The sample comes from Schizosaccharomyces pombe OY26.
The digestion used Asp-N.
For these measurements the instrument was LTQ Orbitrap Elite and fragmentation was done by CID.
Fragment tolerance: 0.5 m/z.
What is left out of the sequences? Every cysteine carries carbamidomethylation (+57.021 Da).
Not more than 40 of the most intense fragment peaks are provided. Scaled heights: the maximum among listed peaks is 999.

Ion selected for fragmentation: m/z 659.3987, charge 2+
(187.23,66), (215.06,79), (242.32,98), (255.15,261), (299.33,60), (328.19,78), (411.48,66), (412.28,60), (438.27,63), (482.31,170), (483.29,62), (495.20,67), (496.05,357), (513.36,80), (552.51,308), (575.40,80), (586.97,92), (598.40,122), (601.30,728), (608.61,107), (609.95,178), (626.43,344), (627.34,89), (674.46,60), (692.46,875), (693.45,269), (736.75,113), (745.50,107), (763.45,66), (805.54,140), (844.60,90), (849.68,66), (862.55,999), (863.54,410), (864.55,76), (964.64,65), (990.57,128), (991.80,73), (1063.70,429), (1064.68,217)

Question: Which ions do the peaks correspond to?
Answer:
mz,ion
255.15,y_2
482.31,y_5
692.46,y_7
805.54,y_8
862.55,y_9
990.57,y_10
496.05,y_10++
552.51,y_11++
215.06,b_2
328.19,b_3
513.36,b_5
626.43,b_6
964.64,b_10
1063.70,b_11
674.46,y_7-H2O
438.27,b_4-H2O
495.20,b_5-H2O
187.23,a_2
598.40,a_6
483.29,y_5 iso1
627.34,b_6 iso1
693.45,y_7 iso1
863.54,y_9 iso1
1064.68,b_11 iso1

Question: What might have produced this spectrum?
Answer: DVLKGLPIAGVHV
Chance of being right: 99%
Other candidates: none

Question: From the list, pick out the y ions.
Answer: y2, y5, y7, y8, y9, y10 and y11.